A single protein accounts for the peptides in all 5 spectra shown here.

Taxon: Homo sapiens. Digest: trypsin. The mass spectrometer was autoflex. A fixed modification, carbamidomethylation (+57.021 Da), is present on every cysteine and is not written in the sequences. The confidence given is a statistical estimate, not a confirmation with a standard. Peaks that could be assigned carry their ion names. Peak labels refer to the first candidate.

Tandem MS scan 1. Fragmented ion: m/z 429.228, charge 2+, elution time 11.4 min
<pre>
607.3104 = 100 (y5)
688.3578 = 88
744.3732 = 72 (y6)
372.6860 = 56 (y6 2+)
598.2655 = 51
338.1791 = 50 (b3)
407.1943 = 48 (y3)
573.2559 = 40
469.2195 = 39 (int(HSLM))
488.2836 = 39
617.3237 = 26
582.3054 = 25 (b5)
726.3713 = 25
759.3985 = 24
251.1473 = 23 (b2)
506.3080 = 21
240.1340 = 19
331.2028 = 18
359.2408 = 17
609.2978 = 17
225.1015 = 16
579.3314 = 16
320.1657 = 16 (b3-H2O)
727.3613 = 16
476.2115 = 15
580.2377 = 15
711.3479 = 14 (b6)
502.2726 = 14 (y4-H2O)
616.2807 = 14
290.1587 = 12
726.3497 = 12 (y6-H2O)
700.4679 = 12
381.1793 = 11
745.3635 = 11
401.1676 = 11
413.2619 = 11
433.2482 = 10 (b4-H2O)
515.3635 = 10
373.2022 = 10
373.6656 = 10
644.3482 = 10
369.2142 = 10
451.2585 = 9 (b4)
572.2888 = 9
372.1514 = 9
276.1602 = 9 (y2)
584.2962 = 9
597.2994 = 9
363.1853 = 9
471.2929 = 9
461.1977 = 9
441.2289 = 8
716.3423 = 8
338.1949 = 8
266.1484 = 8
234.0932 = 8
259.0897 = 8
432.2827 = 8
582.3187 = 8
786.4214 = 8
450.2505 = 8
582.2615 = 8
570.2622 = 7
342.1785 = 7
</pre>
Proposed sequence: IHSLMEK
Probability: 95%

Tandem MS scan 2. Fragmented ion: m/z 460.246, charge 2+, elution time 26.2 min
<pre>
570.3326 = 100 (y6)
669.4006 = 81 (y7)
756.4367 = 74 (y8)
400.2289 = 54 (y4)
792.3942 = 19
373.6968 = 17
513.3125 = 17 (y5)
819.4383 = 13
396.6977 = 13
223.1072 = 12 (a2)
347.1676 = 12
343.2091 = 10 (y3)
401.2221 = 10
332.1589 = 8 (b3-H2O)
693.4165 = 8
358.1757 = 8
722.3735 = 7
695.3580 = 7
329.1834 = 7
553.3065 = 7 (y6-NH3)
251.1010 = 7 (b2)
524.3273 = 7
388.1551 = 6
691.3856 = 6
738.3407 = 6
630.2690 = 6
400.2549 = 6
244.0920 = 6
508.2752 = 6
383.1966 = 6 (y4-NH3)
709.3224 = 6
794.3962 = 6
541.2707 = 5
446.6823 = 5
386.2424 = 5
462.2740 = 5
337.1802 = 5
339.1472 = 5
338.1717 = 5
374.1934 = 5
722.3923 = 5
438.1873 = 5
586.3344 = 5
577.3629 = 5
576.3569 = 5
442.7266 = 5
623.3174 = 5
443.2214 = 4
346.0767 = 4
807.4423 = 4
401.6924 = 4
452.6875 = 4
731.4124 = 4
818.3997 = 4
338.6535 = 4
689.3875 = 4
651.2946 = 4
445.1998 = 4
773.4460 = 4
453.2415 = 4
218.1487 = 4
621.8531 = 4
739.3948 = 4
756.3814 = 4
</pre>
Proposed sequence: YSVGIGPAR
Probability: 99%

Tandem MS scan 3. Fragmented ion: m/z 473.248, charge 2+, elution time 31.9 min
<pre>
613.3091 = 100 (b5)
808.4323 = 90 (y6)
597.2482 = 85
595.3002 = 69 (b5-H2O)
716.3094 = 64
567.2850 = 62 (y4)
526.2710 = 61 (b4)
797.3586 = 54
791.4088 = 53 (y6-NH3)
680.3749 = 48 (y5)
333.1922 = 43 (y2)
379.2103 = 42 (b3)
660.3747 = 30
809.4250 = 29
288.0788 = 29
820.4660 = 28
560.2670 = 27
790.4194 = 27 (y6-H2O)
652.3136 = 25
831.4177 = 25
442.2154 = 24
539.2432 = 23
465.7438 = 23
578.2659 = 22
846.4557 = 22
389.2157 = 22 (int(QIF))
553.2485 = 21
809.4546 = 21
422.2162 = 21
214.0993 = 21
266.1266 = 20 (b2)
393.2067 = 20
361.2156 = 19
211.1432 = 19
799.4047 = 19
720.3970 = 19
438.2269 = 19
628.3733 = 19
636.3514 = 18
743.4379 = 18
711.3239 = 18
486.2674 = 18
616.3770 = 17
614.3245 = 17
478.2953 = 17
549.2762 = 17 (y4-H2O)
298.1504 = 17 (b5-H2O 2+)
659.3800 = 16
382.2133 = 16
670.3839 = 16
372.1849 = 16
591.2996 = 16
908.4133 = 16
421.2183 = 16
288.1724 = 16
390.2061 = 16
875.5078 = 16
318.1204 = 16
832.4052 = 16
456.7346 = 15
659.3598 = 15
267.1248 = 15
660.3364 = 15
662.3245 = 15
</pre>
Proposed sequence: HQIFSWK
Probability: 95%

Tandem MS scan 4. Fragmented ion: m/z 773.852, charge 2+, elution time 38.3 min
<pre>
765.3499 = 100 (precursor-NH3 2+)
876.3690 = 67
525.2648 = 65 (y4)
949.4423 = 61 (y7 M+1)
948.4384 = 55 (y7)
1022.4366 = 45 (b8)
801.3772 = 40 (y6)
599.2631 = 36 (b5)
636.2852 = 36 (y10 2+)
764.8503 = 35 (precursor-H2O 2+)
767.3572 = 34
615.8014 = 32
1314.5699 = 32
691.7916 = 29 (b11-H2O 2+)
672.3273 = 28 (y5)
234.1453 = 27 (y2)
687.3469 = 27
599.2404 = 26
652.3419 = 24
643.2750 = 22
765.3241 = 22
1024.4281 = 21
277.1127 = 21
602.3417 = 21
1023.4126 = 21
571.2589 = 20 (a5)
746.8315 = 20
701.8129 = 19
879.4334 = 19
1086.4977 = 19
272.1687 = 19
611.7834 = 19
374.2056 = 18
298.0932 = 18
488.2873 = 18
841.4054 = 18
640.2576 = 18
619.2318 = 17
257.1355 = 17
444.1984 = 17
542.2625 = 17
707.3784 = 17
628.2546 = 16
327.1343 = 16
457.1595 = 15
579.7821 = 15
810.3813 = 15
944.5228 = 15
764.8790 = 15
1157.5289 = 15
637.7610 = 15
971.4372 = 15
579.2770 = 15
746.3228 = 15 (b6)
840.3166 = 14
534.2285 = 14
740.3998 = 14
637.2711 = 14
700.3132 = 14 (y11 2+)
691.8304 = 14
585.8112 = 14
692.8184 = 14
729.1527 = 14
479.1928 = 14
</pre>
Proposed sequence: FQDAHFEFYQSK
Probability: 99%

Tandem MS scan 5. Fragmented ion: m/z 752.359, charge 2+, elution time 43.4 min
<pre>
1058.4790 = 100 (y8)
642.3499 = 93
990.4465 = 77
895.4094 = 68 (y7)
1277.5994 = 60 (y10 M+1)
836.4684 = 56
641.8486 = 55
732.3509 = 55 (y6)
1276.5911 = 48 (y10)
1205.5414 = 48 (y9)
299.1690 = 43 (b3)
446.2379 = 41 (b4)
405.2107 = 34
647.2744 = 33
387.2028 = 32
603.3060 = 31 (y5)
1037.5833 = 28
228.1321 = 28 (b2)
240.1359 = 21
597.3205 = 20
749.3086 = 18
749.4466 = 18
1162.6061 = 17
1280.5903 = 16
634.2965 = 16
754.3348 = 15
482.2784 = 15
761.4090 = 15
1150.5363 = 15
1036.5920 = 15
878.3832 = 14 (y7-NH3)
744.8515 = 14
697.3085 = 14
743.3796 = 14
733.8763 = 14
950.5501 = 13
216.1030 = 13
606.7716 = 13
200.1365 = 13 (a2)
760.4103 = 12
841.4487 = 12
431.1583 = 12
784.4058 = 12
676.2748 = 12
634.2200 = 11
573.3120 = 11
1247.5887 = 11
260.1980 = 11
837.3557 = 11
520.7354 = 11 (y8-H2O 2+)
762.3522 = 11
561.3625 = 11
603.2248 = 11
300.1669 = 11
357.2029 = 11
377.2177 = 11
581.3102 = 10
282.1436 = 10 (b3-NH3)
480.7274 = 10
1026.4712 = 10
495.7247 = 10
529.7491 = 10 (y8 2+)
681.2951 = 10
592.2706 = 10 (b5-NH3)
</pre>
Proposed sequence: NIAFYYENENVK
Probability: 99%

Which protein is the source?
Probable ATP-dependent RNA helicase DDX60 (DDX60, Q8IY21).